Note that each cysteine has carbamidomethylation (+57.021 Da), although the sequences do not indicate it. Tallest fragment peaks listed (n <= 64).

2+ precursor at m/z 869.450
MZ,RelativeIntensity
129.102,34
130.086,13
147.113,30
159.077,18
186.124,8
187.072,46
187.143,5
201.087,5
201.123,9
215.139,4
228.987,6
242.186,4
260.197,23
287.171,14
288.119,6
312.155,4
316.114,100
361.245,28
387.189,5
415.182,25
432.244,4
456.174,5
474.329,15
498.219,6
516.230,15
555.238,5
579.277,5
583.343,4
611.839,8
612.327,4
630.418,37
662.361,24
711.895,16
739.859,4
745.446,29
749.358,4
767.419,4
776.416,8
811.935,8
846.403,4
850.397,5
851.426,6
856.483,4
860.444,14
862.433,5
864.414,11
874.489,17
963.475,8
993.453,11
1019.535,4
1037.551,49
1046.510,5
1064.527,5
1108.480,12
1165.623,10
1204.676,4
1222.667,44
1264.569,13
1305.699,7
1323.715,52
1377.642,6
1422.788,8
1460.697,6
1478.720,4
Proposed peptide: DAEVTGKYEN(deam)GVLTLK (99%)
Monoisotopic mass: 1736.8832 Da | Share of listed intensity explained: 91% | Bonds covered: 13 of 15
Fragment annotation: 129.10: y1-H2O, 130.09: y1-NH3, 147.11: y1, 159.08: a2, 186.12: int(GK), 187.07: b2, 187.14: int(LT-CO), 201.09: int(AE), 201.12: int(VT), 215.14: int(LT), 242.19: y2-H2O, 260.20: y2, 287.17: int(TGK), 288.12: a3, 316.11: b3, 361.25: y3, 387.19: a4, 415.18: b4, 474.33: y4, 498.22: b5-H2O, 516.23: b5, 555.24: b6-H2O, 611.84: y11²⁺, 630.42: y6, 662.36: y12²⁺, 711.90: y13²⁺, 739.86: b14²⁺, 745.45: y7, 767.42: y14-H2O²⁺, 776.42: y14²⁺, 811.94: y15²⁺, 846.40: b8-H2O, 856.48: y8-H2O, 860.44: prec-H2O²⁺, 864.41: b8, 874.49: y8, 993.45: b9, 1019.54: y9-H2O, 1037.55: y9, 1108.48: b10, 1222.67: y11, 1264.57: b12, 1305.70: y12-H2O, 1323.72: y12, 1377.64: b13, 1422.79: y13, 1460.70: b14-H2O

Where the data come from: The sample: organism: Metallosphaera javensis; material: whole cells; treatment: none (host monoculture). Proteolysis: trypsin. Tandem mass spectra were obtained on Orbitrap Exploris 480 by means of HCD fragmentation.